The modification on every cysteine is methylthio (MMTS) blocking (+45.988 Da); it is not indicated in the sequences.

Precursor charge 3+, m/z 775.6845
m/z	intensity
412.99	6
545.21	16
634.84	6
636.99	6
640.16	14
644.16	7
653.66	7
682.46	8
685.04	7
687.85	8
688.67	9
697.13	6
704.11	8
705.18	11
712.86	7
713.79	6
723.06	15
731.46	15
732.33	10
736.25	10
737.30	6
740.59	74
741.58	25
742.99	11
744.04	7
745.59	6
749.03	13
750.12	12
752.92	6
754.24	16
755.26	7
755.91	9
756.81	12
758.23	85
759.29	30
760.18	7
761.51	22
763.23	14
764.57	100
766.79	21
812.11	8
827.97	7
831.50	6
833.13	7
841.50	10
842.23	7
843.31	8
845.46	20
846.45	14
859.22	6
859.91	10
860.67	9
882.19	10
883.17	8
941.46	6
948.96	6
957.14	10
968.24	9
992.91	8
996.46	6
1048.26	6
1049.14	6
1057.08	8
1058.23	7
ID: VLEAGGLDCDM(ox)ENANSVVDALK
Estimated probability: 90%
PTMs: oxidation on M11
Theoretical neutral mass: 2324.0334 Da
Intensity explained: 23%
Bond coverage: 8 of 21
From protein: Large ribosomal subunit protein P2 (rplp-2.1, O01504)
Position in protein: 26-47
Residues whose order the peaks leave open: V1-L2, E3-A4, G5-L7, D8-N13, V18-K22
Fragment annotation:
412.99	6	?
545.21	16	y5
634.84	6	?
636.99	6	?
640.16	14	b7
644.16	7	?
653.66	7	?
682.46	8	?
685.04	7	?
687.85	8	?
688.67	9	?
697.13	6	?
704.11	8	?
705.18	11	b13++
712.86	7	?
713.79	6	?
723.06	15	?
731.46	15	y7
732.33	10	?
736.25	10	?
737.30	6	?
740.59	74	b14++
741.58	25	?
742.99	11	?
744.04	7	?
745.59	6	?
749.03	13	?
750.12	12	?
752.92	6	?
754.24	16	?
755.26	7	?
755.91	9	?
756.81	12	?
758.23	85	?
759.29	30	?
760.18	7	?
761.51	22	?
763.23	14	?
764.57	100	?
766.79	21	?
812.11	8	?
827.97	7	?
831.50	6	?
833.13	7	?
841.50	10	b16++
842.23	7	?
843.31	8	y15++
845.46	20	y8
846.45	14	y8 isotope
859.22	6	?
859.91	10	?
860.67	9	?
882.19	10	?
883.17	8	?
941.46	6	?
948.96	6	?
957.14	10	y18++
968.24	9	?
992.91	8	?
996.46	6	?
1048.26	6	?
1049.14	6	?
1057.08	8	y20++
1058.23	7	?

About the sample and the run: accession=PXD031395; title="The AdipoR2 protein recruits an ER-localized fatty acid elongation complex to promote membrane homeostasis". Organisms in this study: Caenorhabditis elegans and Homo sapiens. Sample details: material: whole worms; extract: anti-HA immunoprecipitate; method: Orbitrap Fusion, CID ion trap. Digestion was done with trypsin. Precursor fragmentation: CID. MS2 resolution: low (0.5 m/z tolerance).